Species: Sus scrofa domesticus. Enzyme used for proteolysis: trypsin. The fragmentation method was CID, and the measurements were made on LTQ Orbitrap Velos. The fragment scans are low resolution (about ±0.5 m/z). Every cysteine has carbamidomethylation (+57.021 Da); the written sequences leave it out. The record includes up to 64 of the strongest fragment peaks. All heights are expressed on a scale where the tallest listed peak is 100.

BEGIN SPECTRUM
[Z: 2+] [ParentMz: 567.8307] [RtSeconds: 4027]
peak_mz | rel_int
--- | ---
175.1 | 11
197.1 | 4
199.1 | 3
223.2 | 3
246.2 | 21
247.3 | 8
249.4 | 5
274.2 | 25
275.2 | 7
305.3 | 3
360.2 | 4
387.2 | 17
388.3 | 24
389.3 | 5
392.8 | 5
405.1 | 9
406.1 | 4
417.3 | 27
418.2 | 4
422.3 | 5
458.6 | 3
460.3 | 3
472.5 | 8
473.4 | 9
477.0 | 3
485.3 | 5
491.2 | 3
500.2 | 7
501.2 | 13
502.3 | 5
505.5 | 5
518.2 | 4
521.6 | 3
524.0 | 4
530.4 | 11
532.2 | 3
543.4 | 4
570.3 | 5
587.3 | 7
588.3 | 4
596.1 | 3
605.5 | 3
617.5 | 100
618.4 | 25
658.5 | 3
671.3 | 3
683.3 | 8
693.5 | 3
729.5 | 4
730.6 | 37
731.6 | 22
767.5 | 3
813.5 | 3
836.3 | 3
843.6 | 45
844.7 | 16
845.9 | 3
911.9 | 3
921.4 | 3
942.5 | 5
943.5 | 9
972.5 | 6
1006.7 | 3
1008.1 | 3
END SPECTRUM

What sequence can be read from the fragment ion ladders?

The 2+ precursor at m/z 567.8307 corresponds to a neutral mass of 1133.647 Da.

y ladder, read from the C-terminal end, beginning with water plus a proton (19.018):
y1 175.1: +156.1 = R
y3 417.3: +242.2 = possibly E + L/I, or K/Q + N (order not shown)
y4 530.4: +113.1 = L/I
y5 617.5: +87.1 = S
y6 730.6: +113.1 = L/I
y7 843.6: +113.0 = L/I
y8 1006.7: +163.1 = Y
Mass difference, last y ion to MH+: 128.0 = K/Q

b-ion series, N-terminus onward, starting at 1.007 (a proton):
b? 405.1: +404.1 = a stretch that the mass alone does not identify
b? 518.2: +113.1 = L/I
b? 605.5: +87.3 = S

Reading, N- to C-terminus: (K/Q)YLLSL[242.2]R (unresolved stretches are given as masses). L is written for L/I.

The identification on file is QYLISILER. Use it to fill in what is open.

242.2 = LE (calculated 242.127)
Whole peptide: calculated 1133.644 Da, measured 1133.647.

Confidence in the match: confident
Fragment assignments: 175.1 is y1, 274.2 is b2-H2O, 387.2 is b3-H2O, 388.3 is b3-NH3, 389.3 is b3-NH3 M+1, 405.1 is b3, 417.3 is y3, 418.2 is y3 M+1, 500.2 is b4-H2O, 501.2 is b4-NH3, 502.3 is b4-NH3 M+1, 518.2 is b4, 530.4 is y4, 587.3 is b5-H2O, 605.5 is b5, 617.5 is y5, 618.4 is y5 M+1, 730.6 is y6, 731.6 is y6 M+1, 813.5 is b7-H2O, 843.6 is y7, 844.7 is y7 M+1, 942.5 is b8-H2O, 943.5 is b8-NH3, 1006.7 is y8